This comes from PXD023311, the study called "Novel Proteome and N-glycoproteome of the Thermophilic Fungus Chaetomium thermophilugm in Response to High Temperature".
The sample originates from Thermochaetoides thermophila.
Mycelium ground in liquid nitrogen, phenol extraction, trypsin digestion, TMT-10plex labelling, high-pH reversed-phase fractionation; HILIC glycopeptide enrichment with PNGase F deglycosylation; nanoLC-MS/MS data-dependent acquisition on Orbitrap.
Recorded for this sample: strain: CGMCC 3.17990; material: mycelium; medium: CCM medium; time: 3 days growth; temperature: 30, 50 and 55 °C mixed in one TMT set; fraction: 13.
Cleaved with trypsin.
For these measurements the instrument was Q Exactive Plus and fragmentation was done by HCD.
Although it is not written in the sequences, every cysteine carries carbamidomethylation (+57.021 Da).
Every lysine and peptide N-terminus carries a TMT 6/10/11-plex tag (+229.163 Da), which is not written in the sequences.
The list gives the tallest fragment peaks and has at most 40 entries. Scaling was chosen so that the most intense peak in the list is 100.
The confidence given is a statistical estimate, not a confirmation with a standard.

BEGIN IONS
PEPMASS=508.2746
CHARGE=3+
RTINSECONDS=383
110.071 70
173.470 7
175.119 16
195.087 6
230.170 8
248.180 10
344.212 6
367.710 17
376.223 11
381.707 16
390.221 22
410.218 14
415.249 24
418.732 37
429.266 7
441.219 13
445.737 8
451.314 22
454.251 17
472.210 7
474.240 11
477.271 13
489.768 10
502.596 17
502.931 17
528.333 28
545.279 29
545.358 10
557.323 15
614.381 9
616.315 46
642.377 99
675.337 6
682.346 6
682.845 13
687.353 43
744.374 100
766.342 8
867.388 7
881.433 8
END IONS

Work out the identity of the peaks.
{"175.119": "y1 +R", "474.240": "y4 +ANN", "545.279": "y5 +A", "616.315": "y6 +A", "687.353": "y7 +A", "744.374": "y8 +G", "881.433": "y9 +H", "441.219": "y9++", "344.212": "b1 +N", "415.249": "b2 +A", "528.333": "b3 +L", "642.377": "b4 +N", "390.221": "b5++ +H", "418.732": "b6++ +G", "454.251": "b7++ +A", "489.768": "b8++ +A", "381.707": "b5-NH3++", "410.218": "b6-NH3++", "445.737": "b7-NH3++", "614.381": "a4", "502.596": "prec-NH3+++", "195.087": "internal HG", "110.071": "H immonium", "230.170": "tag ion", "502.931": "prec-NH3+++ 13C"}

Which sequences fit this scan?
NALNHGAAAANNR (good, 90%)

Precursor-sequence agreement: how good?
Theoretical m/z = 508.2727, thus error = +3.7 ppm.

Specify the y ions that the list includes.
y1, y4, y5, y6, y7, y8 and y9.

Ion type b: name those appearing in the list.
b1, b2, b3, b4, b5, b6, b7 and b8.